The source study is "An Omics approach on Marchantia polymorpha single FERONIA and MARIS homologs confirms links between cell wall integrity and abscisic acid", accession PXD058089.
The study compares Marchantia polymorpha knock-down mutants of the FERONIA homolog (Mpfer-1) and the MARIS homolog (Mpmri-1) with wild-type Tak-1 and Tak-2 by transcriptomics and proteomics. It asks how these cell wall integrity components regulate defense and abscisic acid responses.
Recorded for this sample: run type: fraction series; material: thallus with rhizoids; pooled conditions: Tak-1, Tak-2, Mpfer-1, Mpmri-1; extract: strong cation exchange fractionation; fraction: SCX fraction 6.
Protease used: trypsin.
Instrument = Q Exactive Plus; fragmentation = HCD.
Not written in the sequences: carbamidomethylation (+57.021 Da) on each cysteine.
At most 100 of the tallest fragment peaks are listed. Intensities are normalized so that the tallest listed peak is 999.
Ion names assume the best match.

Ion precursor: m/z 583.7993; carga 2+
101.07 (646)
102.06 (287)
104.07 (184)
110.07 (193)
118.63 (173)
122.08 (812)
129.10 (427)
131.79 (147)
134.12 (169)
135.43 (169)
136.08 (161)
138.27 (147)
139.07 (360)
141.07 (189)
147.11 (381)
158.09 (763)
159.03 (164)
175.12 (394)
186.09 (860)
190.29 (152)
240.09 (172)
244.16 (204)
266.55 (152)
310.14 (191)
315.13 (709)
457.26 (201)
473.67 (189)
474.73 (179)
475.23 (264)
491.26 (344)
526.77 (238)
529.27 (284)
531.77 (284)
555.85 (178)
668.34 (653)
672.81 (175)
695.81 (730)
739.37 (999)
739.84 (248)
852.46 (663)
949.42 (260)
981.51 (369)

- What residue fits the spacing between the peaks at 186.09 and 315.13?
  Spacing 129.04 -> glutamate (E), residue mass 129.04.

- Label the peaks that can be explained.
  147.11 y1 +K; 668.34 y6; 852.46 y8 +LA; 981.51 y9 +E; 491.26 y9++; 526.77 y10++ +A; 186.09 b2 +NA; 315.13 b3 +E; 475.23 b9++; 129.10 y1-H2O; 158.09 a2; 101.07 imm Q; 102.06 imm E; 110.07 imm H

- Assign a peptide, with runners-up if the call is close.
  NAELAGHQQAK
Reliability: 99%
Other possibilities: nothing close

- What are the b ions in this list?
  b2, b3 and b9.

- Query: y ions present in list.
  y1, y6, y8, y9 and y10.

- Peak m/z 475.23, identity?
  m/z 475.23 corresponds to b9++, i.e. the first 9 residues (NAELAGHQQ), charge 2+.

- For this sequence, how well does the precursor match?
  The m/z calculates to 583.7993, so the error is +0.1 ppm.